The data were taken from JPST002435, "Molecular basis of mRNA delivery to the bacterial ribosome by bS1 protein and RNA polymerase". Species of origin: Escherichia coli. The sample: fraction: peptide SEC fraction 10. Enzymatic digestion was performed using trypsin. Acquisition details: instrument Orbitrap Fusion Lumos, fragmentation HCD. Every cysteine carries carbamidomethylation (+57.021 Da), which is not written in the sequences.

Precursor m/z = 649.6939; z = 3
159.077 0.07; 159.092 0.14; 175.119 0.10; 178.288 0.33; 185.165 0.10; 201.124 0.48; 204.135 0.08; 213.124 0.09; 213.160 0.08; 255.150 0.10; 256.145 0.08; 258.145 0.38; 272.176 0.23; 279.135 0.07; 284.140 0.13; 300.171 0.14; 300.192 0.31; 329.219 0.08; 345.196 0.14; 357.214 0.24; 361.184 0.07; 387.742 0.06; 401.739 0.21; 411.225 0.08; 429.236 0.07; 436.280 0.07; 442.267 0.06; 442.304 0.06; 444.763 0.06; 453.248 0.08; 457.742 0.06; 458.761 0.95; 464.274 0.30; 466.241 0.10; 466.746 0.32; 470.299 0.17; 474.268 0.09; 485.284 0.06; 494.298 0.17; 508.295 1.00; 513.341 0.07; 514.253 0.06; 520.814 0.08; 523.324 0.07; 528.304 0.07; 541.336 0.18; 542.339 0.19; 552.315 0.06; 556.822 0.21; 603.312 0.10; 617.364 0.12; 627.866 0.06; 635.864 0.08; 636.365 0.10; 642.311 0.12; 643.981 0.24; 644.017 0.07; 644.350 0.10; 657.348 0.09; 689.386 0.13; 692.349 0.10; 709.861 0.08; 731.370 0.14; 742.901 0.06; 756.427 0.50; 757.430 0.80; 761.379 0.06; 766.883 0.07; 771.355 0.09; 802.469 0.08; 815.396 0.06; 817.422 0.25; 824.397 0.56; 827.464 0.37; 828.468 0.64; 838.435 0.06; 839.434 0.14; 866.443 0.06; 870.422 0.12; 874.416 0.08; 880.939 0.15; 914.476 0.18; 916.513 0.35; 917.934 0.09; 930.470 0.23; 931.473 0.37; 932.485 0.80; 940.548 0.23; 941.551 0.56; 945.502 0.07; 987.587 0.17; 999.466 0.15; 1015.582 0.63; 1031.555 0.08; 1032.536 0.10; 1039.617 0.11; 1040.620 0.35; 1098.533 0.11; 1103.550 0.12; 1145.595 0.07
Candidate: RGHIPGALNVPW[Dioxidation]TELVR 90%
Modified residues: dioxidation on W12; Share of listed intensity explained: 36%; Bonds covered: 8 of 16; Taxon: Escherichia coli; Precursor neutral mass: 1946.060 Da
Labelled peaks: y1+ = 175.119, y5+ = 617.364, y7+ = 932.485, y7++ = 466.746, y8+ = 1031.555, y9+ = 1145.595, b4+ = 464.274, b7+ = 689.386, b7++ = 345.196, b8+ = 802.469, b8++ = 401.739, b9+ = 916.513, b9++ = 458.761, b10+ = 1015.582, b10++ = 508.295, b11++ = 556.822, y6-H2O+ = 817.422, y7-H2O+ = 914.476, y7-H2O++ = 457.742, b12-NH3++ = 657.348, a4+ = 436.280, a10+ = 987.587, parent-NH3+++ = 644.017, int PGALN = 453.248, int PGALNV = 552.315, W immonium = 159.092, parent-NH3+++ 13C = 644.350